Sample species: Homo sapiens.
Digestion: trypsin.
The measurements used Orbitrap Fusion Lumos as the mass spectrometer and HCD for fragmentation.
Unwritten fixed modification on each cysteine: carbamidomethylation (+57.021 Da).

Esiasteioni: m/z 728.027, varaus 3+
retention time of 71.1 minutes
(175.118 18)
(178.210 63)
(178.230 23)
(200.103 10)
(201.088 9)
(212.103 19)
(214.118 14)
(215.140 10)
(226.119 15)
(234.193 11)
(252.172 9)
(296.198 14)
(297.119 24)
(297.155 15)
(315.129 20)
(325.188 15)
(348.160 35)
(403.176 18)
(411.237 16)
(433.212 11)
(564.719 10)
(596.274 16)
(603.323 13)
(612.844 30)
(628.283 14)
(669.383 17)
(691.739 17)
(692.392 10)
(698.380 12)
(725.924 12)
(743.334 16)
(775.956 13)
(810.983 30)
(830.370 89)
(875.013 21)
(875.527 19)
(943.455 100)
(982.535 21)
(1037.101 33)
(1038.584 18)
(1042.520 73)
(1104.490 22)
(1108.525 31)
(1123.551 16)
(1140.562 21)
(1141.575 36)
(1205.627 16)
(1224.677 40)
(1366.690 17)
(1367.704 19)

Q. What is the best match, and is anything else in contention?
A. EANVK[GG]CPQVVISFYEER [near certain]

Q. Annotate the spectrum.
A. y1+ at 175.118; b2+ at 201.088; b3-H2O+ at 297.119; b3+ at 315.129; PQV internal at 325.188; y3+ at 433.212; y4+ at 596.274; y5+ at 743.334; y6+ at 830.370; y7+ at 943.455; y8+ at 1042.520; b9+ at 1140.562; y9+ at 1141.575; y11+ at 1366.690; y11+ iso1 at 1367.704

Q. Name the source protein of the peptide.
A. Chromobox protein homolog 1 (CBX1, P83916), residues 151 to 167.

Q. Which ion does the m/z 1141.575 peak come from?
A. Assignment for m/z 1141.575: y9+, i.e. the last 9 residues (VVISFYEER), charge 1+.

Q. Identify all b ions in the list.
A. b2, b3 and b9.

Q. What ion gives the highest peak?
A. Assignment for m/z 943.455: y7+, i.e. the last 7 residues (ISFYEER), charge 1+.